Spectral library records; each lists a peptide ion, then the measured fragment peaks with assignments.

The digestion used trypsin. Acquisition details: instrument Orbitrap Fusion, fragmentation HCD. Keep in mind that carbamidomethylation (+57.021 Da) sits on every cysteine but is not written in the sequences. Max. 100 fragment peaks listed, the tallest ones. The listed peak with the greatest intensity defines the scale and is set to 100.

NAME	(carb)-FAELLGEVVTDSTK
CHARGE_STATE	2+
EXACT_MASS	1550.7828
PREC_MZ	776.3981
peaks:
mass=120.08 RelativeIntensity=10.3 annotation=imm(F)
mass=121.79 RelativeIntensity=1.6
mass=129.10 RelativeIntensity=3.4 annotation=y1-18
mass=136.08 RelativeIntensity=1.9
mass=143.97 RelativeIntensity=2.3
mass=153.89 RelativeIntensity=1.7
mass=156.88 RelativeIntensity=2.6
mass=163.09 RelativeIntensity=15.3 annotation=a1
mass=165.07 RelativeIntensity=1.7
mass=173.39 RelativeIntensity=12.4
mass=185.93 RelativeIntensity=3.4
mass=187.07 RelativeIntensity=2.7 annotation=internal GE
mass=187.65 RelativeIntensity=3.2
mass=191.08 RelativeIntensity=21.7 annotation=b1
mass=195.12 RelativeIntensity=35.4
mass=201.09 RelativeIntensity=23.3 annotation=internal AE
mass=217.08 RelativeIntensity=3.4 annotation=internal TD
mass=217.36 RelativeIntensity=3.1
mass=219.11 RelativeIntensity=4.5
mass=219.13 RelativeIntensity=2.7
mass=237.45 RelativeIntensity=2.7
mass=242.32 RelativeIntensity=3.0
mass=245.13 RelativeIntensity=7.2
mass=248.16 RelativeIntensity=3.4 annotation=y2
mass=251.07 RelativeIntensity=3.7
mass=257.88 RelativeIntensity=2.6
mass=259.62 RelativeIntensity=4.9
mass=262.10 RelativeIntensity=2.0
mass=262.12 RelativeIntensity=47.8 annotation=b2
mass=262.81 RelativeIntensity=3.0
mass=286.14 RelativeIntensity=3.6 annotation=internal GEV
mass=304.11 RelativeIntensity=3.5 annotation=internal TDS
mass=314.17 RelativeIntensity=7.1 annotation=internal AEL
mass=328.86 RelativeIntensity=3.4
mass=334.41 RelativeIntensity=3.4
mass=335.19 RelativeIntensity=13.8 annotation=y3
mass=337.19 RelativeIntensity=4.2
mass=341.13 RelativeIntensity=3.6
mass=348.16 RelativeIntensity=14.4
mass=351.15 RelativeIntensity=8.4
mass=358.11 RelativeIntensity=3.1
mass=363.17 RelativeIntensity=5.6 annotation=a3
mass=391.16 RelativeIntensity=100.0 annotation=b3
mass=395.86 RelativeIntensity=2.8
mass=449.13 RelativeIntensity=10.2
mass=449.17 RelativeIntensity=4.7
mass=450.22 RelativeIntensity=13.5 annotation=y4
mass=461.24 RelativeIntensity=3.6
mass=476.29 RelativeIntensity=3.6
mass=504.24 RelativeIntensity=40.8 annotation=b4
mass=519.48 RelativeIntensity=3.1
mass=538.65 RelativeIntensity=3.2
mass=542.62 RelativeIntensity=3.2
mass=548.76 RelativeIntensity=3.7
mass=551.27 RelativeIntensity=23.5 annotation=y5
mass=552.59 RelativeIntensity=3.5
mass=597.12 RelativeIntensity=3.4
mass=599.31 RelativeIntensity=3.4 annotation=b5-18
mass=617.33 RelativeIntensity=6.4 annotation=b5
mass=630.31 RelativeIntensity=3.7
mass=650.34 RelativeIntensity=13.1 annotation=y6
mass=674.35 RelativeIntensity=5.5 annotation=b6
mass=711.29 RelativeIntensity=3.1
mass=735.56 RelativeIntensity=3.4
mass=749.40 RelativeIntensity=13.2 annotation=y7
mass=773.76 RelativeIntensity=3.4
mass=844.05 RelativeIntensity=3.2
mass=868.45 RelativeIntensity=3.8
mass=878.45 RelativeIntensity=14.3 annotation=y8
mass=899.92 RelativeIntensity=3.7
mass=900.78 RelativeIntensity=3.3
mass=902.91 RelativeIntensity=3.4
mass=935.47 RelativeIntensity=71.7 annotation=y9
mass=1001.48 RelativeIntensity=3.1
mass=1031.52 RelativeIntensity=3.5 annotation=y10-17
mass=1048.55 RelativeIntensity=29.7 annotation=y10
mass=1050.57 RelativeIntensity=3.7
mass=1087.71 RelativeIntensity=3.8
mass=1119.55 RelativeIntensity=3.1
mass=1161.63 RelativeIntensity=10.3 annotation=y11
mass=1200.43 RelativeIntensity=3.4
mass=1269.97 RelativeIntensity=3.1
mass=1304.49 RelativeIntensity=3.5
mass=1361.72 RelativeIntensity=4.8 annotation=y13
mass=1505.09 RelativeIntensity=3.6
//
Reliability: probable, 90%

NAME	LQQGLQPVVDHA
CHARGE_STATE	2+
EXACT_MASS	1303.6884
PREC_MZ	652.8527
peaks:
mass=120.08 RelativeIntensity=11.2
mass=129.10 RelativeIntensity=27.5
mass=130.09 RelativeIntensity=12.7
mass=131.12 RelativeIntensity=31.2
mass=136.08 RelativeIntensity=35.6
mass=138.05 RelativeIntensity=16.7
mass=147.11 RelativeIntensity=18.1
mass=157.13 RelativeIntensity=7.7
mass=173.13 RelativeIntensity=20.8
mass=173.39 RelativeIntensity=18.9
mass=175.12 RelativeIntensity=12.2
mass=186.09 RelativeIntensity=8.0
mass=187.14 RelativeIntensity=6.9
mass=189.09 RelativeIntensity=11.2
mass=199.11 RelativeIntensity=14.5
mass=199.18 RelativeIntensity=37.7
mass=201.12 RelativeIntensity=14.7
mass=208.10 RelativeIntensity=8.6
mass=219.08 RelativeIntensity=7.9
mass=225.12 RelativeIntensity=30.4 annotation=b2-17
mass=227.10 RelativeIntensity=8.4
mass=227.11 RelativeIntensity=28.3 annotation=y2
mass=227.18 RelativeIntensity=7.2
mass=228.13 RelativeIntensity=14.0
mass=230.08 RelativeIntensity=10.4
mass=240.10 RelativeIntensity=9.3
mass=242.15 RelativeIntensity=88.3 annotation=b2
mass=244.16 RelativeIntensity=10.7
mass=251.15 RelativeIntensity=10.8
mass=254.15 RelativeIntensity=7.3
mass=257.12 RelativeIntensity=10.4
mass=258.11 RelativeIntensity=10.0
mass=261.12 RelativeIntensity=7.9
mass=262.15 RelativeIntensity=10.7
mass=274.10 RelativeIntensity=7.6
mass=282.14 RelativeIntensity=7.4
mass=283.14 RelativeIntensity=7.2
mass=284.16 RelativeIntensity=16.4
mass=297.12 RelativeIntensity=7.2
mass=299.17 RelativeIntensity=24.3 annotation=internal QGL
mass=329.12 RelativeIntensity=7.3
mass=342.14 RelativeIntensity=26.3 annotation=y3
mass=355.16 RelativeIntensity=14.9
mass=370.21 RelativeIntensity=15.7 annotation=b3
mass=382.21 RelativeIntensity=6.8
mass=389.21 RelativeIntensity=13.6
mass=393.14 RelativeIntensity=7.3
mass=409.22 RelativeIntensity=9.5 annotation=b4-18
mass=410.20 RelativeIntensity=19.6 annotation=b4-17
mass=411.22 RelativeIntensity=7.2 annotation=internal PVVD
mass=423.22 RelativeIntensity=7.2
mass=426.17 RelativeIntensity=21.6
mass=427.23 RelativeIntensity=15.7 annotation=b4
mass=441.21 RelativeIntensity=15.8 annotation=y4
mass=502.30 RelativeIntensity=9.1
mass=508.25 RelativeIntensity=6.8
mass=523.28 RelativeIntensity=18.2 annotation=y10-18^2
mass=538.26 RelativeIntensity=8.0
mass=539.25 RelativeIntensity=48.8
mass=539.75 RelativeIntensity=55.7
mass=544.79 RelativeIntensity=11.0
mass=548.22 RelativeIntensity=8.1
mass=548.28 RelativeIntensity=13.0 annotation=internal PVVDH
mass=587.30 RelativeIntensity=14.0 annotation=y11-18^2
mass=595.27 RelativeIntensity=10.9
mass=595.79 RelativeIntensity=8.7
mass=609.35 RelativeIntensity=22.6
mass=619.32 RelativeIntensity=11.1 annotation=y6-18
mass=622.26 RelativeIntensity=9.9
mass=626.82 RelativeIntensity=8.5
mass=635.34 RelativeIntensity=9.2
mass=637.33 RelativeIntensity=100.0 annotation=y6
mass=655.27 RelativeIntensity=6.7
mass=659.31 RelativeIntensity=8.9
mass=678.37 RelativeIntensity=14.5
mass=747.38 RelativeIntensity=10.1 annotation=y7-18
mass=748.36 RelativeIntensity=40.3 annotation=y7-17
mass=751.29 RelativeIntensity=7.5
mass=814.41 RelativeIntensity=9.7
mass=832.46 RelativeIntensity=6.9
mass=851.39 RelativeIntensity=11.5
mass=878.47 RelativeIntensity=10.3 annotation=y8
mass=918.47 RelativeIntensity=7.7 annotation=y9-17
mass=924.44 RelativeIntensity=10.5
mass=932.50 RelativeIntensity=9.8
mass=935.50 RelativeIntensity=42.3 annotation=y9
mass=951.37 RelativeIntensity=10.0
mass=980.43 RelativeIntensity=10.2
mass=986.53 RelativeIntensity=10.3
mass=995.48 RelativeIntensity=19.8
mass=1003.54 RelativeIntensity=14.5
mass=1045.55 RelativeIntensity=7.9 annotation=y10-18
mass=1046.53 RelativeIntensity=51.0 annotation=y10-17
mass=1063.55 RelativeIntensity=31.1 annotation=y10
mass=1077.48 RelativeIntensity=17.9
mass=1078.49 RelativeIntensity=28.0
mass=1088.57 RelativeIntensity=10.3
mass=1175.58 RelativeIntensity=8.9
mass=1191.58 RelativeIntensity=6.7
mass=1234.63 RelativeIntensity=7.1
//
Reliability: secure, 99%

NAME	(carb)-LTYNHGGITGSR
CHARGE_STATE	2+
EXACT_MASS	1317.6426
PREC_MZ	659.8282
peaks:
mass=120.08 RelativeIntensity=9.6
mass=126.05 RelativeIntensity=6.2
mass=129.10 RelativeIntensity=28.1 annotation=a1
mass=136.08 RelativeIntensity=23.6 annotation=imm(Y)
mass=138.05 RelativeIntensity=13.0
mass=147.11 RelativeIntensity=6.3
mass=155.08 RelativeIntensity=5.0
mass=157.10 RelativeIntensity=18.4 annotation=b1
mass=158.09 RelativeIntensity=5.1 annotation=y1-17
mass=169.10 RelativeIntensity=6.9
mass=173.13 RelativeIntensity=5.2
mass=173.39 RelativeIntensity=11.0
mass=175.12 RelativeIntensity=22.7 annotation=y1
mass=183.08 RelativeIntensity=8.5
mass=187.14 RelativeIntensity=17.6 annotation=internal IT-28
mass=197.13 RelativeIntensity=8.2 annotation=internal IT-18
mass=199.18 RelativeIntensity=7.1
mass=200.10 RelativeIntensity=25.1
mass=201.12 RelativeIntensity=7.0
mass=214.12 RelativeIntensity=10.6
mass=215.14 RelativeIntensity=15.1 annotation=internal IT
mass=226.12 RelativeIntensity=5.4
mass=230.15 RelativeIntensity=5.8 annotation=a2
mass=237.12 RelativeIntensity=8.8
mass=239.11 RelativeIntensity=7.1
mass=240.13 RelativeIntensity=16.7 annotation=b2-18
mass=250.12 RelativeIntensity=5.5
mass=251.10 RelativeIntensity=6.7
mass=258.14 RelativeIntensity=33.4 annotation=b2
mass=264.11 RelativeIntensity=6.1
mass=313.19 RelativeIntensity=9.1
mass=319.17 RelativeIntensity=11.8 annotation=y3
mass=326.17 RelativeIntensity=11.2
mass=379.16 RelativeIntensity=8.5 annotation=internal TYN
mass=392.71 RelativeIntensity=44.0 annotation=y8^2
mass=403.20 RelativeIntensity=12.3 annotation=b3-18
mass=414.17 RelativeIntensity=5.6
mass=420.22 RelativeIntensity=18.7 annotation=y4
mass=423.70 RelativeIntensity=13.0
mass=432.70 RelativeIntensity=14.1
mass=434.12 RelativeIntensity=10.7
mass=441.21 RelativeIntensity=5.1 annotation=b8-18^2
mass=449.73 RelativeIntensity=35.5 annotation=y9^2
mass=455.21 RelativeIntensity=5.1
mass=465.86 RelativeIntensity=6.3
mass=468.92 RelativeIntensity=5.3
mass=490.26 RelativeIntensity=6.1
mass=492.24 RelativeIntensity=6.2
mass=511.78 RelativeIntensity=5.3
mass=513.74 RelativeIntensity=6.5
mass=517.80 RelativeIntensity=5.9
mass=522.75 RelativeIntensity=12.2 annotation=y10-17^2
mass=531.26 RelativeIntensity=27.8 annotation=y10^2
mass=533.30 RelativeIntensity=6.2 annotation=y5
mass=572.78 RelativeIntensity=8.3
mass=573.27 RelativeIntensity=14.4 annotation=y11-17^2
mass=581.78 RelativeIntensity=60.2 annotation=y11^2
mass=587.27 RelativeIntensity=8.3
mass=590.33 RelativeIntensity=21.7 annotation=y6
mass=606.81 RelativeIntensity=5.7
mass=609.85 RelativeIntensity=5.0
mass=616.38 RelativeIntensity=20.1
mass=618.80 RelativeIntensity=5.0
mass=620.81 RelativeIntensity=10.0
mass=629.32 RelativeIntensity=24.8
mass=629.81 RelativeIntensity=37.9
mass=634.30 RelativeIntensity=5.3
mass=637.81 RelativeIntensity=10.1
mass=638.32 RelativeIntensity=100.0
mass=642.36 RelativeIntensity=11.2
mass=642.81 RelativeIntensity=16.2
mass=647.35 RelativeIntensity=90.8 annotation=y7
mass=650.82 RelativeIntensity=14.3 annotation=p-18^2
mass=651.32 RelativeIntensity=56.2 annotation=p-17^2
mass=672.31 RelativeIntensity=7.2 annotation=b5
mass=679.40 RelativeIntensity=6.7
mass=761.42 RelativeIntensity=9.9
mass=784.40 RelativeIntensity=39.5 annotation=y8
mass=786.40 RelativeIntensity=6.9
mass=789.39 RelativeIntensity=7.9
mass=795.47 RelativeIntensity=5.1
mass=804.41 RelativeIntensity=5.9
mass=860.42 RelativeIntensity=15.0
mass=862.46 RelativeIntensity=18.6
mass=865.41 RelativeIntensity=6.9
mass=866.52 RelativeIntensity=6.3
mass=881.42 RelativeIntensity=5.6 annotation=b8-18
mass=898.45 RelativeIntensity=44.0 annotation=y9
mass=901.76 RelativeIntensity=5.1
mass=965.49 RelativeIntensity=5.2
mass=972.49 RelativeIntensity=15.0
mass=975.55 RelativeIntensity=6.7
mass=1007.49 RelativeIntensity=23.7
mass=1011.97 RelativeIntensity=5.0
mass=1034.59 RelativeIntensity=8.3
mass=1036.49 RelativeIntensity=8.1
mass=1061.51 RelativeIntensity=21.3 annotation=y10
mass=1104.60 RelativeIntensity=5.4
mass=1120.57 RelativeIntensity=12.2
mass=1139.98 RelativeIntensity=5.0
//
Reliability: probable, 90%

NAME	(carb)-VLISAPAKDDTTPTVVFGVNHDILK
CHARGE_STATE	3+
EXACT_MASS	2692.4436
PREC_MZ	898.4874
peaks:
mass=120.08 RelativeIntensity=26.1 annotation=imm(F)
mass=129.10 RelativeIntensity=48.4 annotation=y1-18
mass=130.09 RelativeIntensity=13.8 annotation=y1-17
mass=136.08 RelativeIntensity=22.2
mass=138.05 RelativeIntensity=7.6
mass=143.08 RelativeIntensity=18.4 annotation=b1
mass=147.11 RelativeIntensity=29.6 annotation=y1
mass=169.73 RelativeIntensity=7.8
mass=171.11 RelativeIntensity=12.3 annotation=internal TP-28
mass=173.39 RelativeIntensity=20.1
mass=175.12 RelativeIntensity=12.3
mass=181.10 RelativeIntensity=27.1 annotation=internal TP-18
mass=184.20 RelativeIntensity=7.5
mass=186.08 RelativeIntensity=8.1
mass=199.11 RelativeIntensity=13.7 annotation=internal TP
mass=199.18 RelativeIntensity=13.0
mass=201.12 RelativeIntensity=10.1 annotation=internal IS
mass=204.09 RelativeIntensity=33.2
mass=213.09 RelativeIntensity=9.5
mass=226.12 RelativeIntensity=14.1
mass=228.13 RelativeIntensity=8.3
mass=228.17 RelativeIntensity=7.9 annotation=a2
mass=235.11 RelativeIntensity=8.1
mass=240.13 RelativeIntensity=11.3 annotation=internal APA
mass=251.07 RelativeIntensity=13.6
mass=254.15 RelativeIntensity=7.9
mass=256.17 RelativeIntensity=100.0 annotation=b2
mass=258.14 RelativeIntensity=9.5
mass=260.20 RelativeIntensity=12.2 annotation=y2
mass=261.16 RelativeIntensity=8.2
mass=280.17 RelativeIntensity=8.3 annotation=internal PTV-18
mass=292.13 RelativeIntensity=7.5
mass=297.19 RelativeIntensity=11.1 annotation=internal PAK
mass=298.18 RelativeIntensity=8.1 annotation=internal PTV
mass=355.23 RelativeIntensity=7.5
mass=369.25 RelativeIntensity=40.3 annotation=b3
mass=373.28 RelativeIntensity=11.8 annotation=y3
mass=382.07 RelativeIntensity=8.6
mass=438.27 RelativeIntensity=23.6 annotation=b4-18
mass=456.28 RelativeIntensity=8.0 annotation=b4
mass=488.31 RelativeIntensity=9.3 annotation=y4
mass=509.31 RelativeIntensity=12.6 annotation=b5-18
mass=521.79 RelativeIntensity=14.5 annotation=y9^2
mass=523.23 RelativeIntensity=8.8
mass=577.05 RelativeIntensity=7.5
mass=594.84 RelativeIntensity=7.4
mass=619.32 RelativeIntensity=9.2 annotation=b12-18^2
mass=619.83 RelativeIntensity=18.0
mass=667.31 RelativeIntensity=7.5
mass=691.88 RelativeIntensity=10.1
mass=707.34 RelativeIntensity=7.7
mass=708.33 RelativeIntensity=8.8
mass=712.33 RelativeIntensity=9.7
mass=719.91 RelativeIntensity=17.5 annotation=y13^2
mass=729.34 RelativeIntensity=37.7
mass=739.41 RelativeIntensity=10.8 annotation=y6
mass=747.52 RelativeIntensity=8.5
mass=753.39 RelativeIntensity=7.7
mass=767.91 RelativeIntensity=8.6 annotation=b15-18^2
mass=768.81 RelativeIntensity=8.7
mass=777.36 RelativeIntensity=7.7
mass=800.38 RelativeIntensity=9.7
mass=804.90 RelativeIntensity=7.8
mass=840.89 RelativeIntensity=7.5
mass=850.41 RelativeIntensity=12.3
mass=869.41 RelativeIntensity=7.9
mass=877.49 RelativeIntensity=14.2 annotation=y8-18
mass=877.71 RelativeIntensity=7.5
mass=889.98 RelativeIntensity=7.9
mass=895.50 RelativeIntensity=62.8 annotation=y8
mass=982.48 RelativeIntensity=9.4
mass=995.53 RelativeIntensity=11.0
mass=1012.53 RelativeIntensity=9.1
mass=1026.53 RelativeIntensity=7.6 annotation=b20-17^2
mass=1042.57 RelativeIntensity=77.5 annotation=y9
mass=1066.54 RelativeIntensity=9.0
mass=1067.06 RelativeIntensity=9.1
mass=1081.87 RelativeIntensity=7.9
mass=1084.08 RelativeIntensity=34.7 annotation=y20^2
mass=1120.09 RelativeIntensity=17.2
mass=1136.60 RelativeIntensity=8.5 annotation=b11-18
mass=1141.63 RelativeIntensity=41.6 annotation=y10
mass=1154.60 RelativeIntensity=16.0 annotation=b11
mass=1161.59 RelativeIntensity=9.4
mass=1163.11 RelativeIntensity=12.9 annotation=y22^2
mass=1163.61 RelativeIntensity=25.3 annotation=y22^2 M+1
mass=1194.62 RelativeIntensity=7.6
mass=1211.64 RelativeIntensity=8.8
mass=1219.64 RelativeIntensity=8.0 annotation=y23^2
mass=1220.14 RelativeIntensity=17.0 annotation=y23^2 M+1
mass=1237.63 RelativeIntensity=10.9 annotation=b12-18
mass=1255.65 RelativeIntensity=18.1 annotation=b12
mass=1283.63 RelativeIntensity=7.6
mass=1285.56 RelativeIntensity=9.4
mass=1329.66 RelativeIntensity=7.5
mass=1376.64 RelativeIntensity=7.7
mass=1382.75 RelativeIntensity=33.1
mass=1438.80 RelativeIntensity=23.5 annotation=y13
mass=1454.73 RelativeIntensity=7.9
mass=1895.53 RelativeIntensity=7.6
//
Reliability: probable, 85%